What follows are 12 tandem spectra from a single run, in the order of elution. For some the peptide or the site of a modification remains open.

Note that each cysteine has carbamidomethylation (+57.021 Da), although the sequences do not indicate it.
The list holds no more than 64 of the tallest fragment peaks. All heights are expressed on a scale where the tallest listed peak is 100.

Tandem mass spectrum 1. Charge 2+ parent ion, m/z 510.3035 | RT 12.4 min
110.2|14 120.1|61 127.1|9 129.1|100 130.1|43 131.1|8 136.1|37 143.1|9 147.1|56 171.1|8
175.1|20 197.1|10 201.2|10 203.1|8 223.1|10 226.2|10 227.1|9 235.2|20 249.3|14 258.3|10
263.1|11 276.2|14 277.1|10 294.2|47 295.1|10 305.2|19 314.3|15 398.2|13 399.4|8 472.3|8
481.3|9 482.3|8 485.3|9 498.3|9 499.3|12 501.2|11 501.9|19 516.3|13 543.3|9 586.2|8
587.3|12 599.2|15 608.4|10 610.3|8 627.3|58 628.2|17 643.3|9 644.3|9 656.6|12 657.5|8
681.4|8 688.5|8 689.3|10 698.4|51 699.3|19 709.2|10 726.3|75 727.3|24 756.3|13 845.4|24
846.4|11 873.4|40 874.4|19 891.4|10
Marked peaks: no ion series assigned
Ranked matches: unknown

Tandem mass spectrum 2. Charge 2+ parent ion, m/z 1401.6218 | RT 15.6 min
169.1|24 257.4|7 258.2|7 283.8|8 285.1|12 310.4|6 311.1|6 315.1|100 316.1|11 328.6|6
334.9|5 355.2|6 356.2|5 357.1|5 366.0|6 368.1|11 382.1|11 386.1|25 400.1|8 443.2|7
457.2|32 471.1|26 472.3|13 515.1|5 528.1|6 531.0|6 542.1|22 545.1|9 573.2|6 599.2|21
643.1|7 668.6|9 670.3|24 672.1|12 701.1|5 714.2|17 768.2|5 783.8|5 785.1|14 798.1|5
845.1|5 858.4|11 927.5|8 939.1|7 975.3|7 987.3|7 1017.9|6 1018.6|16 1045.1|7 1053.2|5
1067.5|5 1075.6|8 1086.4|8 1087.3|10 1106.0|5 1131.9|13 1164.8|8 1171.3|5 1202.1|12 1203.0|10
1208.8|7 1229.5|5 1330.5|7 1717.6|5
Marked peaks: no ion series assigned
Ranked matches: unidentified

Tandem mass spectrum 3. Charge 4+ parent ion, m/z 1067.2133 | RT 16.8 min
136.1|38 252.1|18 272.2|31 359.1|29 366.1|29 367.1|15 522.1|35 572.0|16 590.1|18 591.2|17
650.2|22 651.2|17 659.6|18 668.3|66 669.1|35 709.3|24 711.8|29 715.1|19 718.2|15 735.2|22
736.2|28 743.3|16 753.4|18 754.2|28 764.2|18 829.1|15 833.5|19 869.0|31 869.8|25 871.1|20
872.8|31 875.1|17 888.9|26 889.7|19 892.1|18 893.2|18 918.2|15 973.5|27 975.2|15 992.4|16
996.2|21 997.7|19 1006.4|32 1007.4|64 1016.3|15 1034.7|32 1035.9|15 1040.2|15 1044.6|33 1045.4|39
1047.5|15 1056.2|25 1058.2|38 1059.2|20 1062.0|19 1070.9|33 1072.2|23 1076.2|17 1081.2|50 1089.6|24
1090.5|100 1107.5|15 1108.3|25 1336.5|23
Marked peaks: no ion series assigned
Ranked matches: unidentified

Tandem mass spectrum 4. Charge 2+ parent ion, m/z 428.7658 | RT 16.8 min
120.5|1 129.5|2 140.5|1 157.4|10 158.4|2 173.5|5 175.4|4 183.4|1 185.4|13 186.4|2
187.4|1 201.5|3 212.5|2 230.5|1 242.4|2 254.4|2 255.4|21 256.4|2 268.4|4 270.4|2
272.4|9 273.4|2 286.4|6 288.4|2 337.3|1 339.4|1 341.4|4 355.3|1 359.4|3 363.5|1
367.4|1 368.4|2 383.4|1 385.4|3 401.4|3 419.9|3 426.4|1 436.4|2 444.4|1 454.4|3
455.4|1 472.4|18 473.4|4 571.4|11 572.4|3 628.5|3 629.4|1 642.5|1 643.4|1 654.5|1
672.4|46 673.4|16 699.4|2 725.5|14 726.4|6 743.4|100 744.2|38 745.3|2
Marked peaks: y1 +R 175.4 | y6 672.4 | y7 +A 743.4 | b2 +IA 185.4 | y7-18 725.5 | a2 157.4 | y4 or b5 472.4 | precursor-18^2+ 419.9 | y6 isotope 673.4 | y7-18 isotope 726.4 | y7 isotope 744.2
Ranked matches:
1) IALSSPLR - 20%
2) AEAIALIR - 15%
3) ILASSPLR - 5%

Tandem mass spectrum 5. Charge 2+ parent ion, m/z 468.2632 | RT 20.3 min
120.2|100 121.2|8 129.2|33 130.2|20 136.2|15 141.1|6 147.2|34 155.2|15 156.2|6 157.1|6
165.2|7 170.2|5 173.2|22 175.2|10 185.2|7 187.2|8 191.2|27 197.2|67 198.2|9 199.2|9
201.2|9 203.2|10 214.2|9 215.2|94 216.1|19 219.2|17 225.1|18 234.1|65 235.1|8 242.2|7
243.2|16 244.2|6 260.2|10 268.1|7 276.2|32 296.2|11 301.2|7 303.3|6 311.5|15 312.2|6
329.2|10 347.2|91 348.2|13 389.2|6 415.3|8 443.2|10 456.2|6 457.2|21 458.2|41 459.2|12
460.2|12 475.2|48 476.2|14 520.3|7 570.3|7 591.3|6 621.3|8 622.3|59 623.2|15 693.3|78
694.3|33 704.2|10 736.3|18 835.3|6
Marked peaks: y1 +K 147.2 | y2 +S 234.1 | y3 +I 347.2 | y4 +Q 475.2 | y5 +F 622.3 | y6 +A 693.3 | b2 +EL 243.2 | y1-18 129.2 | y3-18 329.2 | y4-18 457.2 | b2-18 225.1 | b3-18 296.2 | b4-18 443.2 | a2 215.2 | imm. F 120.2 | y4 isotope 476.2 | y5 isotope 623.2 | y6 isotope 694.3
Ranked matches:
1) ELAFQISK - 98%
Chemical formula: C43H70N10O13; Mass error: -0.6 ppm; Order not shown by the fragments: E1-L2

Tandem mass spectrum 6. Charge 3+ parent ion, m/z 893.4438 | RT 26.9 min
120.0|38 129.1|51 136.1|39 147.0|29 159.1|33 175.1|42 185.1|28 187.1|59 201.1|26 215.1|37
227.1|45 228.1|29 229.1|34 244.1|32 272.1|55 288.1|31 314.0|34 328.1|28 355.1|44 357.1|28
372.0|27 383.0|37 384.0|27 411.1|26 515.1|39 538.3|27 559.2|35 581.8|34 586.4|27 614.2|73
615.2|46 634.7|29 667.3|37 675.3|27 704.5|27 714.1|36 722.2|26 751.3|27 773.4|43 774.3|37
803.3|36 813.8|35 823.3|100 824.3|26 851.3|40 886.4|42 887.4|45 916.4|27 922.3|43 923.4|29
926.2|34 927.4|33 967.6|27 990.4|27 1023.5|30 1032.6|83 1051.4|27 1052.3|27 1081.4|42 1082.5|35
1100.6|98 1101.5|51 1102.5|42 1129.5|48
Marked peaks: no ion series assigned
Ranked matches: unassigned

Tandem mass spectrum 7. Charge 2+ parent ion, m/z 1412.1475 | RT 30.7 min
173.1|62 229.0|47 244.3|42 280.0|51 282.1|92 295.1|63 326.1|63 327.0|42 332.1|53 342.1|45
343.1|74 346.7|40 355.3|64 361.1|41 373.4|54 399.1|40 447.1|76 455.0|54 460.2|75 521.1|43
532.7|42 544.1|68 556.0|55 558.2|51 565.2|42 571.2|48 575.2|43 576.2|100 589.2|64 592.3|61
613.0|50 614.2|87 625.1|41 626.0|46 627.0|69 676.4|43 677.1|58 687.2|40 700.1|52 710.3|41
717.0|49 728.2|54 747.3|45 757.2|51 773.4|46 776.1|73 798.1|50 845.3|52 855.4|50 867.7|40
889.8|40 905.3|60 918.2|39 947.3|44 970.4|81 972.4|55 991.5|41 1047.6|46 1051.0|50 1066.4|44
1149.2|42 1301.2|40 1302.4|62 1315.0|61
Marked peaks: no ion series assigned
Ranked matches: no peptide assigned

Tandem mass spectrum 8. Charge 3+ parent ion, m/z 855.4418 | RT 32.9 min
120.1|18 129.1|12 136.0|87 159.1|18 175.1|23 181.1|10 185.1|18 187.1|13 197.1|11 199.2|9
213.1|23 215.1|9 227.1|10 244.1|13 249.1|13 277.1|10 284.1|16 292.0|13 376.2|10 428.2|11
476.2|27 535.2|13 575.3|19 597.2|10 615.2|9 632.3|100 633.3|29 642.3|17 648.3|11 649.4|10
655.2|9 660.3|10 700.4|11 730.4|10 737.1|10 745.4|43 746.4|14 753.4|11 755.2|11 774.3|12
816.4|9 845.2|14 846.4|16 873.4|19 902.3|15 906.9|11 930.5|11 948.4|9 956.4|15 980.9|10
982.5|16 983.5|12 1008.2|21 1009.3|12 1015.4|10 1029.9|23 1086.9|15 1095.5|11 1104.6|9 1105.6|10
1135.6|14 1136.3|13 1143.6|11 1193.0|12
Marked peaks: no ion series assigned
Ranked matches: unidentified

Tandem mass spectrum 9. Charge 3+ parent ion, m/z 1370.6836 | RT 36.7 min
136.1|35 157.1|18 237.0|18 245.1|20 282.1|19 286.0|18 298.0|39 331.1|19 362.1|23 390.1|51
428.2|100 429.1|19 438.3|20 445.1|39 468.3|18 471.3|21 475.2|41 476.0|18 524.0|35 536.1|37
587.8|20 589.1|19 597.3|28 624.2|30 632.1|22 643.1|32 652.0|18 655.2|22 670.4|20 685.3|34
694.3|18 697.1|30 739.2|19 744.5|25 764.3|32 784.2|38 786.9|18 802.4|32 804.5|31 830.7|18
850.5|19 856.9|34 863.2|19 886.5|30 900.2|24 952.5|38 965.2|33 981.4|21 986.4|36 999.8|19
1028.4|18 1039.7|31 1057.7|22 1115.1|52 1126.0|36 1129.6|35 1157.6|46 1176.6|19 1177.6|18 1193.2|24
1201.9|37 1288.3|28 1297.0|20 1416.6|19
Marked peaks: no ion series assigned
Ranked matches: no peptide assigned

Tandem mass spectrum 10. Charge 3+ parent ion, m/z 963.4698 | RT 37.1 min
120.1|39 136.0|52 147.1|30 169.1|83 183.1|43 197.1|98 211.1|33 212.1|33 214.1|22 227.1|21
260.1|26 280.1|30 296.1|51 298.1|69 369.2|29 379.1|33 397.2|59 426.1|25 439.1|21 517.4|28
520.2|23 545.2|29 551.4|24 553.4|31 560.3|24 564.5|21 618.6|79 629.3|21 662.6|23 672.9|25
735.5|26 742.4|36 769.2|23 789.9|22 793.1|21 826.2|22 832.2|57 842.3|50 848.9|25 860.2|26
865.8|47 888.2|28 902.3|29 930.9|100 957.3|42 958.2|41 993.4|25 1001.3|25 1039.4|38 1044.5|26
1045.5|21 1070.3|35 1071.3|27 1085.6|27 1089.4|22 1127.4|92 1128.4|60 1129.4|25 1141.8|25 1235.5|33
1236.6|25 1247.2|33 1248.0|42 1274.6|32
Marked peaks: y3^2+ +FVR 211.1 | y6 +YEE 842.3 | y7 +D 957.3 | y8 +I 1070.3 | y9 +G 1127.4 | y9^2+ 564.5 | y10 +F 1274.6 | b7 888.2 | b8 +L 1001.3 | a7 860.2 | b13-18^2+ or y12^2+ 742.4 | imm. F 120.1 | imm. Y 136.0 | y8 isotope 1071.3 | y9 isotope 1128.4
Ranked matches:
1) MVFHPEFLTSTNPLFGIDYEEFVR - 90%
Chemical formula: C136H194N30O38S; Mass error: -0.5 ppm; Protein's organism: Drosophila melanogaster; Order not shown by the fragments: M1-F7, T9-L14, Y19-E21, F22-R24

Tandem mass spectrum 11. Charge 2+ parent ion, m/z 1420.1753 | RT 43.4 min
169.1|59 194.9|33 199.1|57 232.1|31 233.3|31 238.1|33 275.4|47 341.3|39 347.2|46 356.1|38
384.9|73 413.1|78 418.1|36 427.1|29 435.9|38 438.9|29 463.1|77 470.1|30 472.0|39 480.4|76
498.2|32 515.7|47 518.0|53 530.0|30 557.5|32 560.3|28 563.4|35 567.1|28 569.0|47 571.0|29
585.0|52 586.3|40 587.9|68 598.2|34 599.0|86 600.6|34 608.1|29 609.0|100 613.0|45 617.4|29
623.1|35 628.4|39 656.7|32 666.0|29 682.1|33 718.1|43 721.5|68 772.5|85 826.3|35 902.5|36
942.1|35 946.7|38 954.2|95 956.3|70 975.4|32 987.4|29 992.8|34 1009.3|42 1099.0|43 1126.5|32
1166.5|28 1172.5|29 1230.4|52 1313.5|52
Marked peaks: no ion series assigned
Ranked matches: unidentified

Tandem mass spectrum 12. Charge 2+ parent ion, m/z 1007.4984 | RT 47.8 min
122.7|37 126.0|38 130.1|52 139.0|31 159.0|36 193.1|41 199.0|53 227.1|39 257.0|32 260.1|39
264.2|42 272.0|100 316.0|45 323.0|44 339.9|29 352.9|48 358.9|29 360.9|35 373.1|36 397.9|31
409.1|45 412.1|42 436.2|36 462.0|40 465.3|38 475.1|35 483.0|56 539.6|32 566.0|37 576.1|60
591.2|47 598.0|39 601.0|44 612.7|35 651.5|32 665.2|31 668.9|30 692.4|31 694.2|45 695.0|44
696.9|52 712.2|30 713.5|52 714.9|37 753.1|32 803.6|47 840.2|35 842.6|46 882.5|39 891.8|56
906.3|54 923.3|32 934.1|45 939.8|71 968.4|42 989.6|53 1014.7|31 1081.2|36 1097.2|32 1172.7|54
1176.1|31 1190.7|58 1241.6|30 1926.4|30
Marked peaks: no ion series assigned
Ranked matches: no peptide assigned

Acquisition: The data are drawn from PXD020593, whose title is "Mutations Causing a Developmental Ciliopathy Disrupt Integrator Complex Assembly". Species in the dataset: Drosophila melanogaster and Homo sapiens. Sample details: strain: S2. Enzymatic digestion was performed using trypsin. The instrument was Orbitrap Fusion. Fragment masses are of low resolution, good to about 0.5 m/z.